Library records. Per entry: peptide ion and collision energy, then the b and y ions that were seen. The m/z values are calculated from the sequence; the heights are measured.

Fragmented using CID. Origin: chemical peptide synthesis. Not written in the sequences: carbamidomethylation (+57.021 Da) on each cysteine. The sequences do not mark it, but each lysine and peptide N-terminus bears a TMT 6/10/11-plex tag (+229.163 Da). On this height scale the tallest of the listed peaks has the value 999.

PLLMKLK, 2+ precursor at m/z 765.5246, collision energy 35
327.223 (I=20) b1
376.276 (I=569) y1
440.307 (I=569) b2
489.360 (I=589) y2
521.348 (I=280) b5^2+
545.875 (I=130) y5^2+
553.391 (I=779) b3
577.890 (I=250) b6^2+
602.417 (I=40) y6^2+
684.432 (I=390) b4
846.618 (I=559) y3
977.658 (I=999) y4
1041.689 (I=470) b5
1090.742 (I=609) y5
1154.774 (I=480) b6
1203.826 (I=130) y6

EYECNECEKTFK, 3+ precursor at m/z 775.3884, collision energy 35
359.213 (I=196) b1
376.276 (I=274) y1
491.328 (I=431) y4^2+
522.276 (I=118) b2
523.344 (I=196) y2
555.850 (I=118) y5^2+
624.392 (I=294) y3
635.865 (I=666) y6^2+
651.319 (I=333) b3
700.386 (I=98) y7^2+
757.408 (I=235) y8^2+
811.349 (I=78) b4
837.423 (I=470) y9^2+
850.887 (I=392) b9^2+
901.945 (I=431) y10^2+
925.392 (I=98) b5
974.945 (I=235) b11^2+
981.650 (I=78) y4
983.476 (I=999) y11^2+
1054.435 (I=294) b6
1110.692 (I=59) y5
1214.466 (I=59) b7
1270.723 (I=39) y6
1343.508 (I=157) b8

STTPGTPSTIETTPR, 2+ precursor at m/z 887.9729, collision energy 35
272.172 (I=20) y2
317.202 (I=90) b1
373.219 (I=20) y3
418.250 (I=170) b2
474.267 (I=180) y4
501.267 (I=90) y9^2+
519.298 (I=430) b3
603.310 (I=50) y5
628.828 (I=20) y12^2+
673.372 (I=60) b5
716.394 (I=30) y6
774.419 (I=340) b6
817.441 (I=30) y7
904.473 (I=20) y8
958.504 (I=40) b8
1001.526 (I=410) y9
1059.552 (I=50) b9
1102.574 (I=40) y10
1159.595 (I=70) y11
1172.636 (I=50) b10
1256.648 (I=999) y12
1301.679 (I=180) b11
1357.696 (I=120) y13
1402.726 (I=40) b12
1458.743 (I=140) y14
1503.774 (I=50) b13
1600.827 (I=20) b14

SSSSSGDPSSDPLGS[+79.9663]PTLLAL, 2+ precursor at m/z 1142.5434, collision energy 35
429.307 (I=48) y4
491.266 (I=48) b3
530.355 (I=95) y5
578.298 (I=95) b4
627.408 (I=523) y6
665.330 (I=95) b5
722.352 (I=95) b6
837.379 (I=999) b7
851.427 (I=95) y8
934.432 (I=333) b8
964.511 (I=190) y9
1021.464 (I=381) b9
1061.564 (I=381) y10
1108.496 (I=428) b10
1176.591 (I=95) y11
1223.522 (I=666) b11
1263.623 (I=143) y12
1350.655 (I=95) y13
1433.659 (I=428) b13
1447.708 (I=428) y14
1490.681 (I=95) b14
1562.735 (I=95) y15
1619.756 (I=48) y16
1657.679 (I=190) b15
1968.864 (I=190) b18

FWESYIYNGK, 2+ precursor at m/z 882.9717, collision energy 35
376.276 (I=180) y1
377.239 (I=370) b1
433.297 (I=310) y2
493.779 (I=150) y6^2+
547.340 (I=360) y3
563.318 (I=370) b2
692.361 (I=999) b3
694.856 (I=100) y9^2+
710.403 (I=999) y4
779.393 (I=529) b4
823.488 (I=679) y5
942.456 (I=659) b5
986.551 (I=470) y6
1055.540 (I=629) b6
1073.583 (I=749) y7
1202.625 (I=500) y8
1218.603 (I=230) b7
1332.646 (I=190) b8
1388.705 (I=599) y9
1389.668 (I=370) b9

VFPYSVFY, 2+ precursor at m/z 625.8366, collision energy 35
182.081 (I=20) y1
329.239 (I=509) b1
428.218 (I=30) y3
476.307 (I=50) b2
515.250 (I=20) y4
573.360 (I=20) b3
736.423 (I=40) b4
775.366 (I=60) y6
823.455 (I=70) b5
922.524 (I=999) b6
1069.592 (I=70) b7